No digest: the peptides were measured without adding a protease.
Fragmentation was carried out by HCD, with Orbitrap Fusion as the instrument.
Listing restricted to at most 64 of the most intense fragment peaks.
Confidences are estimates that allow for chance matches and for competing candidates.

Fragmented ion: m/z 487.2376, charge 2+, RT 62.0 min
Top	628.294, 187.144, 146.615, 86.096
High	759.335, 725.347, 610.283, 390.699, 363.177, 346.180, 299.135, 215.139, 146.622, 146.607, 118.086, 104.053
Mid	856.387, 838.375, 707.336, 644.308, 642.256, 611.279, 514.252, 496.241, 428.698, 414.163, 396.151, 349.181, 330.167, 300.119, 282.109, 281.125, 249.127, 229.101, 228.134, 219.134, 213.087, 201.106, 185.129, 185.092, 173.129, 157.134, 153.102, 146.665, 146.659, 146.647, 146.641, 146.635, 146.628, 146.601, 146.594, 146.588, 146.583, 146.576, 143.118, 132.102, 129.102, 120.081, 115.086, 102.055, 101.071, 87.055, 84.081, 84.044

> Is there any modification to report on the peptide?
Nope.

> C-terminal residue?
Valine (V).

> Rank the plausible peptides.
- TIDPSNPMV | 0.99

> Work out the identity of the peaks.
118.09 = y1, 249.13 = y2, 346.18 = y3, 644.31 = y6, 759.34 = y7, 215.14 = b2, 330.17 = b3, 514.25 = b5, 628.29 = b6, 725.35 = b7, 856.39 = b8, 496.24 = b5-H2O, 610.28 = b6-H2O, 707.34 = b7-H2O, 838.38 = b8-H2O, 187.14 = a2, 185.09 = PS internal, 201.11 = PM-CO internal, 213.09 = DP internal, 229.10 = PM internal, 281.13 = PSN-H2O internal, 282.11 = DPS-H2O internal, 299.14 = PSN internal, 300.12 = DPS internal, 414.16 = DPSN internal, 86.10 = imm(L/I), 87.06 = imm(N), 104.05 = imm(M)

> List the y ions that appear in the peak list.
y1, y2, y3, y6 and y7.

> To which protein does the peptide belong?
RNA polymerase-associated protein CTR9 homolog (CTR9, Q6PD62), residues 263 to 271.

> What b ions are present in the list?
b2, b3, b5, b6, b7 and b8.